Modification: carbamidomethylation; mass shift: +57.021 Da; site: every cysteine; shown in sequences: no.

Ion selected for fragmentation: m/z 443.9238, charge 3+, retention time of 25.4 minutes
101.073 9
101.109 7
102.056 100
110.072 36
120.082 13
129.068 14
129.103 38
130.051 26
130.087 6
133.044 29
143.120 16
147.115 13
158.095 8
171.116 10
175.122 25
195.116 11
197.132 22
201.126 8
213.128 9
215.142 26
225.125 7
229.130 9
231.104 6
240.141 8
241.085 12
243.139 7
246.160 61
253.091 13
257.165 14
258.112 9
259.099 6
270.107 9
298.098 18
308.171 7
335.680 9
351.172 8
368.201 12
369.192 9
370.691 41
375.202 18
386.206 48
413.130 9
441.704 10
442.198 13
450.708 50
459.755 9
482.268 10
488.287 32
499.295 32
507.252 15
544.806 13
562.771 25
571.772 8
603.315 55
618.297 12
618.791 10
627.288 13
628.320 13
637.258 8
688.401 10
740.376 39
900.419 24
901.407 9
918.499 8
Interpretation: AGLGLTEAIDKNK (70%); something unlisted (30%)
Precursor neutral mass: 1328.750 Da
Marked peaks:
m/z 101.073: a2
m/z 101.109: imm(K)
m/z 102.056: imm(E)
m/z 129.068: b2
m/z 129.103: y1-H2O
m/z 130.087: y1-NH3
m/z 147.115: y1
m/z 459.755: y8²⁺
m/z 544.806: y10²⁺
m/z 688.401: y6
m/z 918.499: y8

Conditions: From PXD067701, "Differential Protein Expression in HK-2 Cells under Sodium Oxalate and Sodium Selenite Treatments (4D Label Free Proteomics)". The sample was prepared from Homo sapiens. Conditions of this sample: strain: HK-2; material: cells. Cleaved with trypsin. Fragmentation was carried out by HCD, with Q Exactive as the instrument.